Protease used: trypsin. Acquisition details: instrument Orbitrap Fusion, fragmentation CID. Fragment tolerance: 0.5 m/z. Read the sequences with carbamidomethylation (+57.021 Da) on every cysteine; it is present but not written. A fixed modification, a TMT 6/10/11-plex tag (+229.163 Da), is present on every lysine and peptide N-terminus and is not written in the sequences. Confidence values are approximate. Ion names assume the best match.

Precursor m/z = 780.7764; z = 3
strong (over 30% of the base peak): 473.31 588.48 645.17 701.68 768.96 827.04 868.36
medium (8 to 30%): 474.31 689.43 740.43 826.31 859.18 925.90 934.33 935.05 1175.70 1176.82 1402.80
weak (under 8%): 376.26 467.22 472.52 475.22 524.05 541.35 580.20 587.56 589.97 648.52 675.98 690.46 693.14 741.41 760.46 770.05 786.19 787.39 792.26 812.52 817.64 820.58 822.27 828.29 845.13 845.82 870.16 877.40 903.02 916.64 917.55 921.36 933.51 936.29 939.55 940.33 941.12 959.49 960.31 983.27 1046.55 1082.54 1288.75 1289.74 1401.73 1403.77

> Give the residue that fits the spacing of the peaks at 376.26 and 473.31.
Peak-to-peak difference 97.05; matches proline (P), residue mass 97.05.

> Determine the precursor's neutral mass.
M = (m/z − 1.00728) × 3 = 2339.307 Da.

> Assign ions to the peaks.
376.26 y1 +K, 473.31 y2 +P, 689.43 y4 +TD, 939.55 y6 +YS, 933.51 b6, 1046.55 b7 +L, 1175.70 b8 +E, 1288.75 b9 +I, 645.17 b9++, 701.68 b10++ +L, 934.33 b14++, 768.96 y11-H2O++, 541.35 b3-H2O, 868.36 b13-H2O++, 588.48 y3 or b8++, 826.31 b12++ or y12-NH3++, 925.90 b14-H2O++ or b14-NH3++, 474.31 y2 isotope, 690.46 y4 isotope, 1289.74 b9 isotope

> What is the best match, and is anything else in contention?
LTDNIFLEILYSTDPK
Confidence: 0.99

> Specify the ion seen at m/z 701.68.
You are looking at b10++ at m/z 701.68, which corresponds to the first 10 residues (LTDNIFLEIL), charge 2+.

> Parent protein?
Deoxynucleoside triphosphate triphosphohydrolase SAMHD1 (SAMHD1, Q9Y3Z3), residues 422 to 437.

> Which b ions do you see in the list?
b6, b7, b8, b9, b10 and b14.